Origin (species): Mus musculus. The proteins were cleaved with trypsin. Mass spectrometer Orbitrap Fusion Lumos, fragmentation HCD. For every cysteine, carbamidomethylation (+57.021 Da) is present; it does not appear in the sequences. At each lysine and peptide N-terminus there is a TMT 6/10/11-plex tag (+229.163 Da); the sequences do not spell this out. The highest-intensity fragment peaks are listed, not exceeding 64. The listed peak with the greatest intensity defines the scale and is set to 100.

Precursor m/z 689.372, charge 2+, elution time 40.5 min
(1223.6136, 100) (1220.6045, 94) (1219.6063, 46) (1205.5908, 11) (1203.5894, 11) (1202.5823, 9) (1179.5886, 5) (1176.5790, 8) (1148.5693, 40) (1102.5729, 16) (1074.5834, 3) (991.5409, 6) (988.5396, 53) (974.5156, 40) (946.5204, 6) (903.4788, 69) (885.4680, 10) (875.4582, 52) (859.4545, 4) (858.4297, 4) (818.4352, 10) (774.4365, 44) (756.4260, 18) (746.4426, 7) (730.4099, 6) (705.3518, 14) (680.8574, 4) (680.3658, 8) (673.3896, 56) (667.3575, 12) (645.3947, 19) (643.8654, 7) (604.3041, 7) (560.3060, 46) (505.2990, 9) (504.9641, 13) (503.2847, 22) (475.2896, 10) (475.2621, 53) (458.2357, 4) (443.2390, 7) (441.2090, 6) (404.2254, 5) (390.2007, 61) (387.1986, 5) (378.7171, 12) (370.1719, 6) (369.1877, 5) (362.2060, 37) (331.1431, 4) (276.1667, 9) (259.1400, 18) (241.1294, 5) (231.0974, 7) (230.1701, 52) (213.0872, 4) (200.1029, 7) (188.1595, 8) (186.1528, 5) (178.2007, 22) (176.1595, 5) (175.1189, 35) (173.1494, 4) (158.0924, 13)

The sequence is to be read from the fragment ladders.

The 2+ precursor at m/z 689.372 corresponds to a neutral mass of 1376.729 Da.

From the C-terminus, the y series, with water plus one proton (19.018) as its origin:
y1 175.1189: +156.1011 = R
y2 276.1667: +101.0478 = T
y3 404.2254: +128.0587 = Q
y4 475.2621: +71.0367 = A
y5 604.3041: +129.0420 = E
y6 705.3518: +101.0477 = T
y7 818.4352: +113.0834 = L/I
y8 875.4582: +57.0230 = G
y9 988.5396: +113.0814 = L/I
Gap between the last y ion and the whole peptide (MH+): 389.20 = C(+57.02) with the terminal +229.16

b series from the N-terminal end, starting value H+ (1.007):
b1 390.2007: +389.1934 = C(+57.02) with the terminal +229.16
b2 503.2847: +113.0840 = L/I
b3 560.3060: +57.0213 = G
b4 673.3896: +113.0836 = L/I
b5 774.4365: +101.0469 = T
b6 903.4788: +129.0423 = E
b7 974.5156: +71.0368 = A
b8 1102.5729: +128.0573 = Q
What remains between the final b ion and the whole peptide (MH+, less water)? 257.15 = possibly R + T

The matched sequence, CLGLTEAQTR, has a theoretical mass of 1376.728 Da. The mass differences alone cannot distinguish L from I.

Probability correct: 0.99
Ions assigned: 158.09 -> y1-17; 175.12 -> y1; 200.10 -> internal-AQ; 213.09 -> internal-TE-18; 230.17 -> cleaved tag; 231.10 -> internal-TE; 259.14 -> y2-17; 276.17 -> y2; 362.21 -> a1; 387.20 -> y3-17; 390.20 -> b1; 404.23 -> y3; 458.24 -> y4-17; 475.26 -> y4; 475.29 -> a2; 503.28 -> b2; 560.31 -> b3; 604.30 -> y5; 645.39 -> a4; 673.39 -> b4; 680.37 -> precursor-18^2+; 680.86 -> precursor-17^2+; 705.35 -> y6; 746.44 -> a5; 756.43 -> b5-18; 774.44 -> b5; 818.44 -> y7; 858.43 -> y8-17; 875.46 -> y8; 885.47 -> b6-18; 903.48 -> b6; 946.52 -> a7; 974.52 -> b7; 988.54 -> y9; 1074.58 -> a8; 1102.57 -> b8